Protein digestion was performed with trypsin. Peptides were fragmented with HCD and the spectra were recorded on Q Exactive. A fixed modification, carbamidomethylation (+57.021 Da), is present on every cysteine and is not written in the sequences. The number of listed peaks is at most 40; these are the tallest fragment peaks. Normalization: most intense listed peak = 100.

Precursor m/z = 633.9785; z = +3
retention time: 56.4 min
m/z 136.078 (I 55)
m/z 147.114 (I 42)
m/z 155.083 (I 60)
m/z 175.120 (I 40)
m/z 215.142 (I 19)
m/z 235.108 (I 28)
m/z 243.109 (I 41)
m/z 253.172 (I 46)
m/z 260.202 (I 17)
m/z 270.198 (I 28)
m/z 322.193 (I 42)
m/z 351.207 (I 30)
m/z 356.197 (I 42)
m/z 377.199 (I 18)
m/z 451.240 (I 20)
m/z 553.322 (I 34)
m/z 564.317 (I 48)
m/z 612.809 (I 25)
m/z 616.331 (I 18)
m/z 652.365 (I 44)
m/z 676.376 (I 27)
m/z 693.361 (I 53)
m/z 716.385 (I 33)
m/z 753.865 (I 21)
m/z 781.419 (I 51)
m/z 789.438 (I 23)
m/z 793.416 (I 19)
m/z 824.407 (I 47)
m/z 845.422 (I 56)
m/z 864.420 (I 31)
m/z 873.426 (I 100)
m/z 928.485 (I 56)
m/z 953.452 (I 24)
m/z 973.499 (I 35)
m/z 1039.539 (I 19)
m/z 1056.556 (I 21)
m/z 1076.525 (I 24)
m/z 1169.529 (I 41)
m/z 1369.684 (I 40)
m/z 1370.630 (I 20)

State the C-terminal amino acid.
Arginine (R)

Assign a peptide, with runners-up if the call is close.
GPPAAHSLSEEMELEFR [very strong, 99%]

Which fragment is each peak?
155.083: b2; 175.120: y1; 322.193: y2; 377.199: PAAH internal; 451.240: y3; 564.317: y4; 693.361: y5; 753.865: y12 2+; 824.407: y6; 864.420: y15-H2O 2+; 873.426: y15 2+; 953.452: y7; 1076.525: b11; 1169.529: y9

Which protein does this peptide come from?
Prolyl 3-hydroxylase 1 (P3H1, Q32P28), residues 125 to 141.